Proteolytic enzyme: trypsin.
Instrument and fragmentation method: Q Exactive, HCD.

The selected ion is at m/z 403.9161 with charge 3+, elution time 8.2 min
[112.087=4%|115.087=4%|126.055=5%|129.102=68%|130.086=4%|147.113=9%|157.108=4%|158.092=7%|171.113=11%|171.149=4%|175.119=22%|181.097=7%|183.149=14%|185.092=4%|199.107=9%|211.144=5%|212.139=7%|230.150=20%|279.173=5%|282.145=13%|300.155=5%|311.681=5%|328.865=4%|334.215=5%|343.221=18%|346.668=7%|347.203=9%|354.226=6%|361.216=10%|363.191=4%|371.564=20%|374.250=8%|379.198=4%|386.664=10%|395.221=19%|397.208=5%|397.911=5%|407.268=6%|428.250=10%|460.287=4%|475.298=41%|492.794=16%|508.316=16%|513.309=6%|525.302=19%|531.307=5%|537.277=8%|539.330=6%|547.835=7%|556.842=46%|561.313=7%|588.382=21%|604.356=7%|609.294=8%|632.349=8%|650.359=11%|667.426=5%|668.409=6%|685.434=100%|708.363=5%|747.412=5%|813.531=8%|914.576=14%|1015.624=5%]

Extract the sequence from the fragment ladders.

Since the precursor at m/z 403.9161 has charge 3+, its neutral mass is 1208.726 Da.

y-ion ladder, read starting at the C-terminus, from H2O plus a proton (19.018):
y1 147.113: +128.095 = K
y3 374.250: +227.137 = a gap, perhaps A + R, or L/I + N, or Q + V
y4 475.298: +101.048 = T
y5 588.382: +113.084 = L/I
y6 685.434: +97.052 = P
y7 813.531: +128.097 = K
y8 914.576: +101.045 = T
y9 1015.624: +101.048 = T
Intact peptide (MH+) less the final y ion: 194.11 = a gap consistent with P + P

Beginning at a proton (1.007), read the b ions from the N-terminus:
b? 397.208: +396.201 = a stretch of undetermined residues
b? 525.302: +128.094 = K

Reading, N- to C-terminus: [gap 194.11]TTKPLT[gap 227.137]K (unresolved stretches are given as masses). I and L are not distinguished.

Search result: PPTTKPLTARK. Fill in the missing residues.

194.11 = PP (calculated 194.106)
227.137 = AR (calculated 227.138)
The peptide's calculated mass is 1208.724 Da.

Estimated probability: 0.99
Identified fragments: 112.087 is immonium R-NH3 | 129.102 is y1-H2O+ | 130.086 is y1-NH3+ | 147.113 is y1+ | 171.113 is internal PT-CO | 181.097 is internal PT-H2O | 183.149 is internal PL-CO | 199.107 is internal PT | 211.144 is internal PL | 212.139 is internal TK-H2O | 230.150 is internal TK | 282.145 is internal PTT-H2O | 300.155 is internal PTT | 311.681 is b6++ | 334.215 is y6-H2O++ | 343.221 is y6++ | 371.564 is y10+++ | 374.250 is y3+ | 379.198 is b4-H2O+ | 397.208 is b4+ | 397.911 is precursor-H2O+++ | 407.268 is y7++ | 428.250 is internal PTTK | 475.298 is y4+ | 508.316 is y9++ | 525.302 is b5+ | 539.330 is internal PLTAR | 547.835 is y10-H2O++ | 556.842 is y10++ | 588.382 is y5+ | 667.426 is y6-H2O+ | 668.409 is y6-NH3+ | 685.434 is y6+ | 813.531 is y7+ | 914.576 is y8+ | 1015.624 is y9+